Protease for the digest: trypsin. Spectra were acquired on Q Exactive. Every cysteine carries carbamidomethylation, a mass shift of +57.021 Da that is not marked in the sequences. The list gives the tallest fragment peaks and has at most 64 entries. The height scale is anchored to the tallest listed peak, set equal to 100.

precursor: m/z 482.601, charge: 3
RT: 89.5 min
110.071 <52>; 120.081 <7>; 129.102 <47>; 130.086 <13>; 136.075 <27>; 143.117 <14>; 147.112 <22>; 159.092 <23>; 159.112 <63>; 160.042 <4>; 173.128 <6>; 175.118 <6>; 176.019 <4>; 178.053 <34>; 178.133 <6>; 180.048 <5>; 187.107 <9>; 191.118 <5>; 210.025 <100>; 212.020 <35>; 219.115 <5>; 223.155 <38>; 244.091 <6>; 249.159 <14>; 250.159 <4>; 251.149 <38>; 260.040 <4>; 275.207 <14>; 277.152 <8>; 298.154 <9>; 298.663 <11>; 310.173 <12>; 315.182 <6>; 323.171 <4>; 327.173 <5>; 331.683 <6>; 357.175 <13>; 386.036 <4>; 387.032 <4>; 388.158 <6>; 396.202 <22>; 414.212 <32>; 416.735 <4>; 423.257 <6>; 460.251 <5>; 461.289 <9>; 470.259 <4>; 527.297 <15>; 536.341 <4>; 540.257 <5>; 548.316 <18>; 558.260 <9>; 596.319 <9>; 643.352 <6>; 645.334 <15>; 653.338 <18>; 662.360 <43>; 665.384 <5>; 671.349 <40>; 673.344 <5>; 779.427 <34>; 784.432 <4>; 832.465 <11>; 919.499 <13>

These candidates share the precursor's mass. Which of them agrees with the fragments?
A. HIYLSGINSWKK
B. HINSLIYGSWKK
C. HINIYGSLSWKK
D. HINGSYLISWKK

A, HIYLSGINSWKK. Tally of matched b and y ions: 15 for A, 5 for B, 5 for C and 5 for D.

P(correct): 99%
Marked peaks:
- imm(H), 110.071
- y1-H2O, 129.102
- y1-NH3, 130.086
- imm(Y), 136.075
- y1, 147.112
- imm(W), 159.092
- a2, 223.155
- int. IY-CO, 249.159
- b2, 251.149
- y2, 275.207
- int. IY, 277.152
- b5-H2O 2+, 298.663
- int. WK, 315.182
- y5-NH3 2+, 323.171
- b6-H2O 2+, 327.173
- y5 2+, 331.683
- int. NSW, 388.158
- b3-H2O, 396.202
- b3, 414.212
- y7 2+, 416.735
- y8 2+, 460.251
- y3, 461.289
- b4, 527.297
- y4, 548.316
- b5-H2O, 596.319
- a6, 643.352
- y5-NH3, 645.334
- b6-H2O, 653.338
- y5, 662.360
- b6, 671.349
- b7, 784.432
- y7, 832.465
- y8, 919.499